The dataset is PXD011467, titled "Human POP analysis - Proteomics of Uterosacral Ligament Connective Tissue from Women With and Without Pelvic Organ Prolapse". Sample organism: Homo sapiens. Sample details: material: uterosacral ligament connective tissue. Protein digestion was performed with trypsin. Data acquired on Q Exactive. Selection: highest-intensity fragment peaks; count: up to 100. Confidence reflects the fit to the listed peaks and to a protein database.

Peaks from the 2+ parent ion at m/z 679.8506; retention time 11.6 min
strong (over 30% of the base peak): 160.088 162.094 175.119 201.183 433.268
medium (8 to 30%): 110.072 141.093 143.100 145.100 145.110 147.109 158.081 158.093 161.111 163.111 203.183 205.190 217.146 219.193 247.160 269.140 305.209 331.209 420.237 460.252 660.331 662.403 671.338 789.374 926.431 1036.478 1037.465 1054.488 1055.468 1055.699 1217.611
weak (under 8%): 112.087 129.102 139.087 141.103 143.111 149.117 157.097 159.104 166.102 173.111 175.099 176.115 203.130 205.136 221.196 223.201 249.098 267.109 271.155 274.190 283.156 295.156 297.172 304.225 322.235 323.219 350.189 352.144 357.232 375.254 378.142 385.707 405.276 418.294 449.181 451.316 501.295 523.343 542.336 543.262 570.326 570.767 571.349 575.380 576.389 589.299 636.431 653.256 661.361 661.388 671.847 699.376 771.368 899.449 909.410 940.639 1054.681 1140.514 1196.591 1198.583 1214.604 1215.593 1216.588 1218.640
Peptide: (itraq8)-QHEAEEGVR (0.99)
Mods: an iTRAQ 8-plex tag on the N-terminus
Precursor mass error: -1.9 ppm
Protein: Plectin (PLEC, Q15149)
Position in protein: 2696-2704
Observed mass: 1357.687 Da
Stretches of unproven order: none
Annotation: y1 = 175.119 | y2 = 274.190 | y3 = 331.209 | y4 = 460.252 | y5 = 589.299 | y5 2+ = 295.156 | y6 = 660.331 | y7 = 789.374 | y8 = 926.431 | b1 = 433.268 | b2 = 570.326 | b3 = 699.376 | b4 2+ = 385.707 | b5 = 899.449 | b7 2+ = 543.262 | y1-NH3 = 158.093 | y7-H2O = 771.368 | y8-NH3 = 909.410 | a1 = 405.276 | a2 = 542.336 | prec-NH3 2+ = 671.338 | immonium H = 110.072 | immonium R-NH3 = 112.087